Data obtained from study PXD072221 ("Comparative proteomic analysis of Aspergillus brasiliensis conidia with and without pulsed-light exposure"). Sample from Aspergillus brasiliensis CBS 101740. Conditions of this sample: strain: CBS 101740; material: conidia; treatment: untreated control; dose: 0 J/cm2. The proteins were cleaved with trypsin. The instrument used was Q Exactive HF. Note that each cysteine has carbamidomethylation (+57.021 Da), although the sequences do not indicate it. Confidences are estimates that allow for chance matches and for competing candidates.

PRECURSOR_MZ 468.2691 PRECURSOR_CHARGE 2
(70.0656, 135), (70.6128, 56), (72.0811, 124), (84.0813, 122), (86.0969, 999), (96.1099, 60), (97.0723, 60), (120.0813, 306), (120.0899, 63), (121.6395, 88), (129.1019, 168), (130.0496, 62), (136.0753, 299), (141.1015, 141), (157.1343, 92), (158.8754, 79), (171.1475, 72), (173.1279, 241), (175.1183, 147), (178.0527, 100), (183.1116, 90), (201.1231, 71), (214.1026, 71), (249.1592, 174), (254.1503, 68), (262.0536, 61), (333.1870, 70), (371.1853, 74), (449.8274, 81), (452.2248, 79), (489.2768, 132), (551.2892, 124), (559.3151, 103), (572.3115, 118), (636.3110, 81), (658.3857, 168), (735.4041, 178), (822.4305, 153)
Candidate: ISALVNYR
Chance of being right: 98%
Elemental formula: C42H70N12O12
Theoretical neutral mass: 934.5236 Da
Intensity explained: 48%
Backbone bonds with an ion: 5 of 7
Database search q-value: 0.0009
Protein match: Peptidase M20 dimerisation domain-containing protein (ASPBRDRAFT_51250, A0A1L9UV00)
Location: 390-397
Organism: Aspergillus brasiliensis
Labelled peaks:
  175.1183 y1
  452.2248 y3
  551.2892 y4
  735.4041 y6
  822.4305 y7
  201.1231 b2
  183.1116 b2-H2O
  254.1503 b3-H2O
  173.1279 a2
  72.0811 imm(V)
  86.0969 imm(L/I)
  136.0753 imm(Y)